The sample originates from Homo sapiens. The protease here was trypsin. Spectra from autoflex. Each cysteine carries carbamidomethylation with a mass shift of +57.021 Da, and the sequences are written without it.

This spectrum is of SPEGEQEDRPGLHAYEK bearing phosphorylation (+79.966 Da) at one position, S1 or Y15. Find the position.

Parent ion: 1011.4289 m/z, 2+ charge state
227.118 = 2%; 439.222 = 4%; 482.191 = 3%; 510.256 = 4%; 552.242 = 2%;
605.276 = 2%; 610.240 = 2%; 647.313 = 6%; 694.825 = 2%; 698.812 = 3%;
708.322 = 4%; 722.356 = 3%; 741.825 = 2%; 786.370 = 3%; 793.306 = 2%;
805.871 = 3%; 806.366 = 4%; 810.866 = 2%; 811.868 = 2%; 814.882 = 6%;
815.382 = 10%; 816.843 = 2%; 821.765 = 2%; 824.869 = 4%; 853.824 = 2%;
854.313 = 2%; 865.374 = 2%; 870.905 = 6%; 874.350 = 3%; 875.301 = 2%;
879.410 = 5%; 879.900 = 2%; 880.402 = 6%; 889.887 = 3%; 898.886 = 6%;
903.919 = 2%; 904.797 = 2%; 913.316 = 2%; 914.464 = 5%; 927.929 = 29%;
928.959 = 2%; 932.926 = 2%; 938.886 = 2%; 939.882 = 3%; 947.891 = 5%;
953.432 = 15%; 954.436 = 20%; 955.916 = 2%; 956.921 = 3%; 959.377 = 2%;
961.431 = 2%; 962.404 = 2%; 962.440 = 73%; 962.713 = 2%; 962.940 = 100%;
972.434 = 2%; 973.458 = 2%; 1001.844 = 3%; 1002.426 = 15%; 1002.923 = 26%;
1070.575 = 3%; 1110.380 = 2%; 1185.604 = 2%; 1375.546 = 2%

The site turns out to be S1: S(ph)PEGEQEDRPGLHAYEK. What is seen for y5+ at 647.313, y14++ at 814.882 and y16++ at 927.929 fits S1 and does not fit Y15.

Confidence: 99%
Annotated peaks: 962.940 = parent-H3PO4++ isotope; 962.440 = parent-H3PO4++; 927.929 = y16++; 1002.923 = parent-NH3++; 1002.426 = parent-H2O++; 815.382 = y14++ isotope; 814.882 = y14++; 647.313 = y5+; 870.905 = y15-NH3++; 914.464 = y8+; 879.410 = y15++; 510.256 = y4+; 806.366 = y14-NH3++; 439.222 = y3+; 824.869 = b15-H3PO4++; 805.871 = y14-H2O++; 1070.575 = y9+; 482.191 = b5-H3PO4+; 786.370 = y13++; 854.313 = b8-H3PO4+; 610.240 = b6-H3PO4+; 1185.604 = y10+; 1375.546 = b12+